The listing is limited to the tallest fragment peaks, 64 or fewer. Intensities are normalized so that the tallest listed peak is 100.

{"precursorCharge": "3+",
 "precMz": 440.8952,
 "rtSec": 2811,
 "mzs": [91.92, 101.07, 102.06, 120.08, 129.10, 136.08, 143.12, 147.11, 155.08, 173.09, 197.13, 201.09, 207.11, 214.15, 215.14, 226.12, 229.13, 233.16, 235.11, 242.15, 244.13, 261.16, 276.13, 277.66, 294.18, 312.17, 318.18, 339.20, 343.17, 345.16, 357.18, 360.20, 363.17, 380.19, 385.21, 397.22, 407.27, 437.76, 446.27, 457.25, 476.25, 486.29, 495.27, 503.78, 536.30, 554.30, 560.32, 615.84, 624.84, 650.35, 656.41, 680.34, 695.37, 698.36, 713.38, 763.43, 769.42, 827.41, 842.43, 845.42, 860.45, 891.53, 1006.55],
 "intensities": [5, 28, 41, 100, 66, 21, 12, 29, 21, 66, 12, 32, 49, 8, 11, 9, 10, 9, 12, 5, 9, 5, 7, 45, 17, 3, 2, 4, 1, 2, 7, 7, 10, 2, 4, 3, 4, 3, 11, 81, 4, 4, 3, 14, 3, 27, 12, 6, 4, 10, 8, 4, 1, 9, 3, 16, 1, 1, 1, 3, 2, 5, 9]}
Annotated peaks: y3 +GQR at 360.20 | y4 +P at 457.25 | y4++ at 229.13 | y5 +P at 554.30 | y5++ at 277.66 | y7 +GS at 698.36 | y8 +F at 845.42 | b2 +SF at 235.11 | b3 +Q at 363.17 | b4 +L at 476.25 | b6 +FG at 680.34 | y3-NH3 at 343.17 | y6-H2O++ at 312.17 | y8-H2O at 827.41 | b3-H2O at 345.16 | a2 at 207.11 | int(LFG) at 318.18 | int(PPGQ) at 380.19 | imm. Q at 101.07 | imm. F at 120.08
Ranked matches:
1. SFQLFGSPPGQR | 0.99
Modifications: none; Mass error: +1.2 ppm; Bond coverage: 8 of 11

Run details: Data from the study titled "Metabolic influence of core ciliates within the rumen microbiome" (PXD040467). Species sampled: Bos taurus. Genome-centric metaproteomics of rumen fluid from lactating dairy cows and goats fed a control hay/concentrate diet or a diet supplemented with corn oil and wheat starch, which lowers methane emission. The study asks what metabolic niches rumen ciliate protozoa occupy relative to bacteria and how diet shifts them; an independent bull feeding dataset was used for validation. Conditions of this sample: material: rumen fluid; extract: SDS lysate, in-gel tryptic digest. Protease for the digest: trypsin. The mass spectrometer was Q Exactive HF.